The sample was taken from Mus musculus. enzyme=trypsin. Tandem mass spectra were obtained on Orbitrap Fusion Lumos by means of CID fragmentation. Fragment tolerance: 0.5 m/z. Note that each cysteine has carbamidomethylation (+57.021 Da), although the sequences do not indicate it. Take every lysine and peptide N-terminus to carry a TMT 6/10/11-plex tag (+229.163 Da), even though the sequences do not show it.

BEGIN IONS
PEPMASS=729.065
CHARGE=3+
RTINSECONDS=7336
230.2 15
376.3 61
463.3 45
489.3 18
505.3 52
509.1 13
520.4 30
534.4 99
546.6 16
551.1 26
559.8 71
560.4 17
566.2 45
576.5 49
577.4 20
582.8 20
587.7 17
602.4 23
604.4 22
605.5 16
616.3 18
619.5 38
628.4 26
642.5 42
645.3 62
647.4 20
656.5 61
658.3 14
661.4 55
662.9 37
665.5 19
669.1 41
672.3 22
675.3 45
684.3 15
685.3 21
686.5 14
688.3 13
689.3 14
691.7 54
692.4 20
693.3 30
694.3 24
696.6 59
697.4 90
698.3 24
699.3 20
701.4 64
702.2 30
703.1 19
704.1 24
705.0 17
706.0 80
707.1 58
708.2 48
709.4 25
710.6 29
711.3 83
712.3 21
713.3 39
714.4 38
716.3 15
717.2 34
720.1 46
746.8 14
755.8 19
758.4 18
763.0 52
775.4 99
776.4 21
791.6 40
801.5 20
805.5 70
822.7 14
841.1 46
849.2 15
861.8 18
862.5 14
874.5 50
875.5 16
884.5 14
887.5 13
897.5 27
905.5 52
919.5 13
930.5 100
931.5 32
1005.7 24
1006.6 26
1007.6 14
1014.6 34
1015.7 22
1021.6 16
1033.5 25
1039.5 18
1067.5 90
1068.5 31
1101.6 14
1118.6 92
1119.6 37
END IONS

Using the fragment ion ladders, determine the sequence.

Neutral precursor mass: 2184.173 Da, from m/z 729.065 at charge 3+.

y-ion series, C-terminus onward, starting at 19.018 (water plus a proton):
y1 376.3: +357.3 = K(+229.16)
y2 505.3: +129.0 = E
y3 604.4: +99.1 = V
y4 661.4: +57.0 = G
y5 775.4: +114.0 = N
y6 874.5: +99.1 = V
y7 1021.6: +147.1 = F
y8 1118.6: +97.0 = P
What remains between the final y ion and the whole peptide (MH+)? 1066.6 = a gap of unknown composition

b-ion ladder, read starting at the N-terminus, from a single proton (1.007):
b2 489.3: +488.3 = a gap that may be C(+57.02) + V, or M + Q, after taking off the terminal +229.16 (this step gives no order)
b3 602.4: +113.1 = L/I
b5 801.5: +199.1 = a gap that may be A + Q (this step gives no order)
b6 930.5: +129.0 = E
b7 1067.5: +137.0 = H

These steps get as far as (488.3 Da)L(199.1 Da)EHPFVNGVEK, leaving the gaps open. Each L may be isoleucine.

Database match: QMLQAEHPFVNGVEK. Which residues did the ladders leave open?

488.3 = [TMT6plex]-QM (calculated 488.262)
199.1 = QA (calculated 199.096)
Its calculated mass is 2184.177 Da, and the precursor gives 2184.173.

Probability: 0.99
Identified fragments: b6 (930.5), y5 (775.4), b7 2+ (534.4), y8 (1118.6), b7 (1067.5), b10 2+ (706.0), y8 2+ (559.8), b9 2+ (656.5), y1 (376.3), y4 (661.4), b14 2+ (905.5), y2 (505.3), b11 2+ (763.0), y6 (874.5), b13 2+ (841.1), b12 2+ (791.6), y8 M+1 (1119.6), b6 M+1 (931.5), b7 M+1 (1068.5), y9 2+ (628.4), b3 (602.4), y3 (604.4), y5 M+1 (776.4), b9-H2O 2+ (647.4), b8 2+ (582.8), b5 (801.5), b2 (489.3), y5-NH3 (758.4), y6 M+1 (875.5), y7 (1021.6), y13 2+ (849.2), y8-NH3 (1101.6)